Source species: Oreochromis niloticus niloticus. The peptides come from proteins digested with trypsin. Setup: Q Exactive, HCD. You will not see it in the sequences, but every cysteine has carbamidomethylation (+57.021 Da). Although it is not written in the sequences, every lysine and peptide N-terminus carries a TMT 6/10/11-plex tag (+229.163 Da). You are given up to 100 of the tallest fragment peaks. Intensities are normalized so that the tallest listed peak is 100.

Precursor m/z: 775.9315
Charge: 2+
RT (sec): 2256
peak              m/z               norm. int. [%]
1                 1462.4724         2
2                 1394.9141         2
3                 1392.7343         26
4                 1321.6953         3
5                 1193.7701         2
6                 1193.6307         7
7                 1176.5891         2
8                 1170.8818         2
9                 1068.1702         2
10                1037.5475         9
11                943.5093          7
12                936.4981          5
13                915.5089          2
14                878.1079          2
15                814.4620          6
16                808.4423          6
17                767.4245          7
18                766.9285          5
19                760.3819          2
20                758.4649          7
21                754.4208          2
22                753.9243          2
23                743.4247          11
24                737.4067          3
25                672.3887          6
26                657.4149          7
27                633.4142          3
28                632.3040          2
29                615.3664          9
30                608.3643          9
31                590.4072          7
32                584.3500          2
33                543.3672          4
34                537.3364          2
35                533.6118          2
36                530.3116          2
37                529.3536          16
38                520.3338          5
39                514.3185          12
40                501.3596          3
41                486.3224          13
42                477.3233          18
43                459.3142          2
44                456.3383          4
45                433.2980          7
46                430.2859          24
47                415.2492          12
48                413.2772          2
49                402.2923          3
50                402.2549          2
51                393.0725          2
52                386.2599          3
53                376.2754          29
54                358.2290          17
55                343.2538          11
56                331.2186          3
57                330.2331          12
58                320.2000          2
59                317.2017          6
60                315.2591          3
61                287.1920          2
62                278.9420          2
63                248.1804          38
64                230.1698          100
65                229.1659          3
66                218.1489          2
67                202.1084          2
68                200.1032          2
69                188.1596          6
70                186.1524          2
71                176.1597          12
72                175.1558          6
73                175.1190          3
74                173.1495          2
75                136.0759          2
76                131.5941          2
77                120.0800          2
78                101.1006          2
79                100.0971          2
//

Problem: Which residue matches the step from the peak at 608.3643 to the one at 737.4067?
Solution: Between the peaks lies a gap of 129.0424, matching glutamate (E), for which the residue mass is 129.0426.

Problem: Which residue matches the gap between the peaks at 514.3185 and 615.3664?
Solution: Subtraction gives 101.0479, which matches the residue mass of threonine (T) (101.0477).

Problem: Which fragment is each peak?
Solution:
376.2754,y1
477.3233,y2
608.3643,y3
737.4067,y4
808.4423,y5
936.4981,y7
1037.5475,y8
1193.6307,y10
358.2290,b1
415.2492,b2
514.3185,b3
615.3664,b4
672.3887,b5
743.4247,b6
814.4620,b7
943.5093,b8
459.3142,y2-18
330.2331,a1
486.3224,a3
915.5089,a8
766.9285,precursor-18(2+)
767.4245,precursor-17(2+)
200.1032,int(GAA)
230.1698,intact tag

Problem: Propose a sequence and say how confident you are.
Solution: QGVTGAAEMTK (99%)

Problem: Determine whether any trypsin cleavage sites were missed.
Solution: No.

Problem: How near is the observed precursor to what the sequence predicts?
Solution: The deviation from the calculated m/z of 775.9343 is -3.6 ppm.

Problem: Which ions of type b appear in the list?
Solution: b1, b2, b3, b4, b5, b6, b7 and b8.

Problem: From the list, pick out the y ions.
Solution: y1, y2, y3, y4, y5, y7, y8 and y10.